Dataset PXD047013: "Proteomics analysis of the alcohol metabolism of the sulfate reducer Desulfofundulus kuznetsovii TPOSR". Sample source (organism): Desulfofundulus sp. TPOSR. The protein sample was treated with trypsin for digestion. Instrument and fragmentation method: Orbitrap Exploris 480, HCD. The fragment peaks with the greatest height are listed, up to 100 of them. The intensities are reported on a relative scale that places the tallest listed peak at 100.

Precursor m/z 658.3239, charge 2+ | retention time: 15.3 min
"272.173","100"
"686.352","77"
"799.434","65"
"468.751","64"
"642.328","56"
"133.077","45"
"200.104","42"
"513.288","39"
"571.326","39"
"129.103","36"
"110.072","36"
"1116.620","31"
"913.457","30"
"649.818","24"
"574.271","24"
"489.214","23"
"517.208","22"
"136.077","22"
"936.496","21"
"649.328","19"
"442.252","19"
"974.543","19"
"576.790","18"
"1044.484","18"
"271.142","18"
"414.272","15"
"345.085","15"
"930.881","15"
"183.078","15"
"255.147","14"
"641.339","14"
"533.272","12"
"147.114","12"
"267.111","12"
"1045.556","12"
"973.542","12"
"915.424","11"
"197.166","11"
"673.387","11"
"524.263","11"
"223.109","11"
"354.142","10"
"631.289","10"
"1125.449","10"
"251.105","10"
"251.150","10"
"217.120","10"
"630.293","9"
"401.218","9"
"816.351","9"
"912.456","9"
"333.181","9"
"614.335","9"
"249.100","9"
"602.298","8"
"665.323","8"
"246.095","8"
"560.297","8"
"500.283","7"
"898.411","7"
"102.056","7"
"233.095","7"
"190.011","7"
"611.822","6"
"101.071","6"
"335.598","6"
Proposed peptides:
* YSEHLDAVEPR [99%]
Modified residues: none; Chemical formula: C57H86N16O20; Precursor error: +9.7 ppm; Bonds covered: 9 of 10; Precursor neutral mass: 1314.633 Da
Peak assignments:
* 102.056 = imm(E)
* 110.072 = imm(H)
* 136.077 = imm(Y)
* 223.109 = a2
* 233.095 = b2-18
* 249.100 = int. EH-18
* 251.105 = b2
* 251.150 = int. HL
* 255.147 = y2-17
* 267.111 = int. EH
* 272.173 = y2
* 354.142 = int. SEH
* 401.218 = y3
* 468.751 = y8^2
* 489.214 = a4
* 500.283 = y4
* 517.208 = b4
* 524.263 = y9-18^2
* 533.272 = y9^2
* 571.326 = y5
* 576.790 = y10^2
* 602.298 = a5
* 630.293 = b5
* 649.818 = p-17^2
* 686.352 = y6
* 799.434 = y7
* 816.351 = b7
* 915.424 = b8
* 936.496 = y8
* 1044.484 = b9
Probable co-eluting peptide: AQAAGSGVIQVEGK, charge 2, m/z 657.86; its peaks: y1 147.114, b2 200.104, b3 271.142, y3 333.181, b8 642.328, y10 973.542